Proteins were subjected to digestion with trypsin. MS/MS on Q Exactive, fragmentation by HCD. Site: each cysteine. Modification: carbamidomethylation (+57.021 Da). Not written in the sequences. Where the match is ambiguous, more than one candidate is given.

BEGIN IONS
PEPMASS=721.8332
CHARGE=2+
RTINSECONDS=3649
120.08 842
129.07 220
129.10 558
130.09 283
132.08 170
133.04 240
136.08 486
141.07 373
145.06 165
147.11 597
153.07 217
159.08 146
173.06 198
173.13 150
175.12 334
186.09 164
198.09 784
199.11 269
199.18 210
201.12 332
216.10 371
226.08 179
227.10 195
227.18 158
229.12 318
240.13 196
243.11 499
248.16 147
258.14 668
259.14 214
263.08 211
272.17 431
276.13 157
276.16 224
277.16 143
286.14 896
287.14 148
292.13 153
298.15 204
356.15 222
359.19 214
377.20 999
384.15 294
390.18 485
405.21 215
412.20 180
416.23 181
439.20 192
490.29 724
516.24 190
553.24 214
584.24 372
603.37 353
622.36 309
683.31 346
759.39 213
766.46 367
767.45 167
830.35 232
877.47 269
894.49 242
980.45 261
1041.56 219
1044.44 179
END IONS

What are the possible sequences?
- DGLLDVM[Oxidation]VGDNHAA: 0.99

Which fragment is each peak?
145.06: a2 | 173.06: b2 | 258.14: a3 | 286.14: b3 | 298.15: y3 | 412.20: y4 | 584.24: y6 | 683.31: y7 | 830.35: y8 | 980.45: y10-CH4SO | 1044.44: y10

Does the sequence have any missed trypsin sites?
No site was missed.

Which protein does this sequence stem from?
Mucin-2 (Fcgbpl1, E9PVG8), residues 2529 to 2542.

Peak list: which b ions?
b2 and b3.

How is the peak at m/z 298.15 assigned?
Peak m/z 298.15 -> y3: the last 3 residues (HAA), charge 1+.